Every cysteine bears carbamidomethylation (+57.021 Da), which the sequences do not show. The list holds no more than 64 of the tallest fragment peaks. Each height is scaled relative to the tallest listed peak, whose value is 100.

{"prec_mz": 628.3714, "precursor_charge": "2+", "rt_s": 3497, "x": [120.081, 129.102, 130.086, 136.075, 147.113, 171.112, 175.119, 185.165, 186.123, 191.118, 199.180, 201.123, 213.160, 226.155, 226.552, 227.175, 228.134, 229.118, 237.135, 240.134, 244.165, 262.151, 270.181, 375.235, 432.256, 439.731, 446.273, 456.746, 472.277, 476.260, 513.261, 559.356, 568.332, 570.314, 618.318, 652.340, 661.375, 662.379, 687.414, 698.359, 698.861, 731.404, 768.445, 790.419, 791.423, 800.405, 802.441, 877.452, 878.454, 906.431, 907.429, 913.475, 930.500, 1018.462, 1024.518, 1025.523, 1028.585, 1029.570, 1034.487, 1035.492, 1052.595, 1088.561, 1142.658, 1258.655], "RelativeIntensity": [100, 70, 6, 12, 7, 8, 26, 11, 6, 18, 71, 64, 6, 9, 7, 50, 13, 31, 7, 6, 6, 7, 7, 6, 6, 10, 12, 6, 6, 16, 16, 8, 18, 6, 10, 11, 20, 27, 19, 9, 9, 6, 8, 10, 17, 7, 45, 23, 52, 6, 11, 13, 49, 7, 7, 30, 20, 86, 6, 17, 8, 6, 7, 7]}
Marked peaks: 175.119: y1; 199.180: a2; 227.175: b2; 262.151: y2; 375.235: y3; 446.273: y4; 456.746: y8-H2O(2+); 559.356: y5; 687.414: y6; 802.441: y7; 913.475: y8-NH3; 930.500: y8; 1029.570: y9; 1142.658: y10
Proposed peptide: IIVQDQLALSR
Assignment confidence: near certain, 99%
Competing matches: nothing close
Elemental formula: C55H98N16O17 | Share of listed intensity explained: 34% | Bond coverage: 10 of 10 | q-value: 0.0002 | From protein: LAO/AO transport system ATPase (Ferpe_1614, H9UDT0) | Precursor neutral mass: 1254.728 Da | Order not shown by the fragments: none

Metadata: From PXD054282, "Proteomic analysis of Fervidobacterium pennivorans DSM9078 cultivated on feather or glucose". The sample was prepared from Fervidobacterium pennivorans DSM 9078. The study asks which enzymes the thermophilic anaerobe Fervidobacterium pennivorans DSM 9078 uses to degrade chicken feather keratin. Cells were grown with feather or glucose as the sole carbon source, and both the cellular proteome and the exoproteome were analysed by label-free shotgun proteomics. Recorded for this sample: strain: DSM 9078; genome: CP003260. Enzyme used for proteolysis: trypsin. MS used: Orbitrap Exploris 480.